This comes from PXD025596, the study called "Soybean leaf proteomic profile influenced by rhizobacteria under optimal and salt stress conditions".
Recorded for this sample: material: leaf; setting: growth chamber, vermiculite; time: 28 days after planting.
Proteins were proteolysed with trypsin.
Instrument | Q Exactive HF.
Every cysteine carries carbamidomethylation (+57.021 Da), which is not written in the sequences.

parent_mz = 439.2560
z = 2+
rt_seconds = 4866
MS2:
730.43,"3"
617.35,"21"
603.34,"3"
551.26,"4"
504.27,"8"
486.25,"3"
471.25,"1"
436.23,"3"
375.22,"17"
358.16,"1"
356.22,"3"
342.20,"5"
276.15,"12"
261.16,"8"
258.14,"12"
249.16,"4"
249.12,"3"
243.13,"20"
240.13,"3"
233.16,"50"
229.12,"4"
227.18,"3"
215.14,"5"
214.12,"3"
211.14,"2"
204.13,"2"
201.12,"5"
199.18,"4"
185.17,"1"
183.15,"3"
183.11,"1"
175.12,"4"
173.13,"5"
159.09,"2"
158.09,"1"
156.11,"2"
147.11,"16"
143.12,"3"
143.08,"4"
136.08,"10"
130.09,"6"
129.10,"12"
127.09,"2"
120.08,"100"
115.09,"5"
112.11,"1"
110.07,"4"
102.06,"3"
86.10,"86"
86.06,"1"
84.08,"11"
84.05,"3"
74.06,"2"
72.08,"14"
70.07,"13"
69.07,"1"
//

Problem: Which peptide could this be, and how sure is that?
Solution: FIIEVEK (confidence 99%)

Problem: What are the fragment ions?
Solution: y1 = 147.11; y2 = 276.15; y3 = 375.22; y4 = 504.27; y5 = 617.35; y6 = 730.43; b2 = 261.16; y1-H2O = 129.10; y1-NH3 = 130.09; y2-H2O = 258.14; y4-H2O = 486.25; a2 = 233.16; internal II-CO = 199.18; internal EV-CO = 201.12; internal IE-CO = 215.14; internal II = 227.18; internal EV = 229.12; internal IE = 243.13; internal IEV = 342.20; internal IIE = 356.22; internal EVE = 358.16; internal IEVE = 471.25; Imm-V = 72.08; Imm-E-H2O = 84.05; Imm-K-NH3 = 84.08; Imm-L/I = 86.10; Imm-E = 102.06; Imm-F = 120.08